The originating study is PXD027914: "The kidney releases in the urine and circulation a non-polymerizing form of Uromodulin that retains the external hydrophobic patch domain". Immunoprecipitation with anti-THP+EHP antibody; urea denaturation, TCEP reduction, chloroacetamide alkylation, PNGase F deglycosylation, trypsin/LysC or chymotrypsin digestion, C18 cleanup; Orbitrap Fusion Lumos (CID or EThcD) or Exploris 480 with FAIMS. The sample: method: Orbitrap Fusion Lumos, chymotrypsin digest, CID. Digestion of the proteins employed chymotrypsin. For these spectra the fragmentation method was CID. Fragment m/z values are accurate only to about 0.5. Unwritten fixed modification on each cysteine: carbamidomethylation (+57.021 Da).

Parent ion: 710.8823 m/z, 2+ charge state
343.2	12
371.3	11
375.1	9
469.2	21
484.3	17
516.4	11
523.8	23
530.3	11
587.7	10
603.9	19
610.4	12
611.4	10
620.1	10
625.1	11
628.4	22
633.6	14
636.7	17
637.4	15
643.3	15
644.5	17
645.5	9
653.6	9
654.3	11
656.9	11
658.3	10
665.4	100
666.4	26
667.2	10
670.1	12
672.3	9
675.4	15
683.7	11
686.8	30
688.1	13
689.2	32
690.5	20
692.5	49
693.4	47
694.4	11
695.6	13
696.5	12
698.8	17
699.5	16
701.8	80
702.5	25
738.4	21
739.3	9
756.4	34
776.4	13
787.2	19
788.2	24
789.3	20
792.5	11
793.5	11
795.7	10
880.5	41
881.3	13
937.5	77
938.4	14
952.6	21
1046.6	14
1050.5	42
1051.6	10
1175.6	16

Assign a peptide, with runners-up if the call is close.
LTGVLGSQPVGGQAH
Est. probability: 0.99
Competing matches: none in contention

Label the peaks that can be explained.
343.2 → a(4)
371.3 → b(4)
469.2 → y(5)
484.3 → b(5)
603.9 → y(13)^2
610.4 → b(7)-H2O
628.4 → b(7)
654.3 → y(14)^2
665.4 → y(7)
666.4 → y(7) M+1
701.8 → prec-H2O^2
738.4 → b(8)-H2O
739.3 → b(8)-H2O M+1
756.4 → b(8)
776.4 → y(8)-NH3
880.5 → y(9)
881.3 → y(9) M+1
937.5 → y(10)
938.4 → y(10) M+1
952.6 → b(10)
1050.5 → y(11)
1051.6 → y(11) M+1

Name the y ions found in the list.
y5, y7, y9, y10, y11, y13 and y14.

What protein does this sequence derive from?
Vitamin K-dependent protein Z (PROZ, P22891), residues 367 to 381.

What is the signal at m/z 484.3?
The peak at m/z 484.3 belongs to b(5), i.e. the first 5 residues (LTGVL), charge 1+.

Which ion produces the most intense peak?
Peak at m/z 665.4, assigned y(7): the last 7 residues (PVGGQAH), charge 1+.